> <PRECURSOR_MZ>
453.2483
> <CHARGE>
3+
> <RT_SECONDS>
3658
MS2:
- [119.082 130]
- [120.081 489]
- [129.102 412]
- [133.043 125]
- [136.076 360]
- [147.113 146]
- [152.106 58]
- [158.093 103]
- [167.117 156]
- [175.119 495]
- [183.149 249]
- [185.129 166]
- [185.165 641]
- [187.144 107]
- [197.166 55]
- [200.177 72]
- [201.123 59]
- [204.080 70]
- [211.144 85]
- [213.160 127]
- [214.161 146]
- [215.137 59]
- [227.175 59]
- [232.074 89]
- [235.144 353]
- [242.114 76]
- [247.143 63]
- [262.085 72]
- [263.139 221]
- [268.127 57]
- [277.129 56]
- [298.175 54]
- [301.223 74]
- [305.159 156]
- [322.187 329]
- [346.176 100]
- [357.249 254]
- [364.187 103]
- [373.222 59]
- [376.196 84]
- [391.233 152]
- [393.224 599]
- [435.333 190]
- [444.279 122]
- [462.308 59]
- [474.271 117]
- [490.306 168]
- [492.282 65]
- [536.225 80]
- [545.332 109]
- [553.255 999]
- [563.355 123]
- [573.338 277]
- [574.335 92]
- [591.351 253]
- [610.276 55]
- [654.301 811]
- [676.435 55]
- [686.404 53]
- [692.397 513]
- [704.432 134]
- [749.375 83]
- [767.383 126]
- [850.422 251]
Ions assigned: 175.119 (y1 +R), 322.187 (y2 +F), 393.224 (y3 +A), 553.255 (y4 +C[Carbamidomethyl]), 277.129 (y4 2+), 654.301 (y5 +T), 767.383 (y6 +L), 391.233 (b3 +KVY), 490.306 (b4 +V), 591.351 (b5 +T), 704.432 (b6 +L), 158.093 (y1-NH3), 305.159 (y2-NH3), 376.196 (y3-NH3), 536.225 (y4-NH3), 749.375 (y6-H2O), 850.422 (y7-H2O), 211.144 (b2-NH3), 373.222 (b3-H2O), 573.338 (b5-H2O), 200.177 (a2), 462.308 (a4), 563.355 (a5), 676.435 (a6), 187.144 (TL-CO internal), 201.123 (VT internal), 204.080 (C[Carbamidomethyl]A-CO internal), 215.137 (TL internal), 232.074 (C[Carbamidomethyl]A internal), 235.144 (VY-CO internal), 262.085 (TC[Carbamidomethyl] internal), 263.139 (VY internal), 346.176 (YVT-H2O internal), 364.187 (YVT internal), 120.081 (Imm-F), 133.043 (Imm-C(cam)), 136.076 (Imm-Y)
Candidate sequences:
1) KVYVTLTC[Carbamidomethyl]AFR | 0.99
Formula: C62H100N16O16S
Theoretical neutral mass: 1356.7224 Da
Mass error: +0.5 ppm
Backbone bonds with an ion: 8 of 10
Source protein: S-arrestin (Sag, P20443)
Residues: 57-67
Order not fixed by the main ion series: K1-Y3
Probably mixed in: VIFTSPIK [z=2] - 147.113 (y1), 213.160 (b2), 357.249 (y3), 444.279 (y4), 545.332 (y5), 692.397 (y6)

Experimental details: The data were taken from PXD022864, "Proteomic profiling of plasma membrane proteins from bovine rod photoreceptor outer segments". Organisms in this study: Bos taurus and Mus musculus. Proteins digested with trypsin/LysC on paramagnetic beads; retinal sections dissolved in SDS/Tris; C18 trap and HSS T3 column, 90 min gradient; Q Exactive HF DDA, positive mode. Conditions of this sample: material: retina serial section; section number: 5. Proteins were proteolysed with trypsin. Tandem mass spectra were obtained on Q Exactive HF by means of HCD fragmentation.